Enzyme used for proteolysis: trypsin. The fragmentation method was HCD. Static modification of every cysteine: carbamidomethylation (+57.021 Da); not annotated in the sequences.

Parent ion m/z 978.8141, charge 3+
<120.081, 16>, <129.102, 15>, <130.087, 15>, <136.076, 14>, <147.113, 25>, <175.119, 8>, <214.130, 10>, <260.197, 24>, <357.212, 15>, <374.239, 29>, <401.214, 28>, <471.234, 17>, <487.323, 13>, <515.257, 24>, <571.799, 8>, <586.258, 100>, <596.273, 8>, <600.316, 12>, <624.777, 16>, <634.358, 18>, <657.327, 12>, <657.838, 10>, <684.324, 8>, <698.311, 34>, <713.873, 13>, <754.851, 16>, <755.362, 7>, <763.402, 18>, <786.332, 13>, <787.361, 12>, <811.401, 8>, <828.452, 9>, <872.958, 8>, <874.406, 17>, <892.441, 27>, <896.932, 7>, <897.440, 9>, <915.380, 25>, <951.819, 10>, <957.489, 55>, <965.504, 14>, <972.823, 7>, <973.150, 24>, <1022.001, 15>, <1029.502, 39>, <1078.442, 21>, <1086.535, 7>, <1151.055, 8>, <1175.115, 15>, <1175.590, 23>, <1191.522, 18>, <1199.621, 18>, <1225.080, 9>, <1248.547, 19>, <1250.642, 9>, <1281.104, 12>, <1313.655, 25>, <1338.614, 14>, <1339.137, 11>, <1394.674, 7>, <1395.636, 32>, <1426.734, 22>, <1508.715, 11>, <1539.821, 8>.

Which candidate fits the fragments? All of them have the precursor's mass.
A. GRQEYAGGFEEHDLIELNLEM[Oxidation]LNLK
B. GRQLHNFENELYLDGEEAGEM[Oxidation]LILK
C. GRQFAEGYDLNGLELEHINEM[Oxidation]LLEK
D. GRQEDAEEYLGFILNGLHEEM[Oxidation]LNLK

D, which is GRQEDAEEYLGFILNGLHEEM[Oxidation]LNLK. Matched b and y ions per candidate: 12 for A, 4 for B, 7 for C and 38 for D.

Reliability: 0.99
Ion assignments: 120.081: imm F | 129.102: y1-H2O+ | 130.087: y1-NH3+ | 136.076: imm Y | 147.113: y1+ | 214.130: b2+ | 260.197: y2+ | 357.212: y3-NH3+ | 374.239: y3+ | 471.234: b4+ | 487.323: y4+ | 515.257: y8++ | 571.799: y9++ | 586.258: b5+ | 596.273: b10++ | 600.316: y10++ | 624.777: b11++ | 634.358: y5+ | 657.327: y11++ | 698.311: b12++ | 713.873: y12++ | 754.851: b13++ | 763.402: y6+ | 786.332: b7+ | 811.401: b14++ | 828.452: y7-CH4SO+ | 892.441: y7+ | 896.932: b16++ | 897.440: b16++ 13C | 915.380: b8+ | 957.489: precursor-CH4SO+++ | 965.504: y8-CH4SO+ | 972.823: precursor-H2O+++ | 973.150: precursor-NH3+++ | 1022.001: b18++ | 1029.502: y8+ | 1078.442: b9+ | 1086.535: b19++ | 1151.055: b20++ | 1191.522: b10+ | 1199.621: y10+ | 1248.547: b11+ | 1281.104: b22++ | 1313.655: y11+ | 1394.674: b24++ | 1395.636: b12+ | 1426.734: y12+ | 1508.715: b13+ | 1539.821: y13+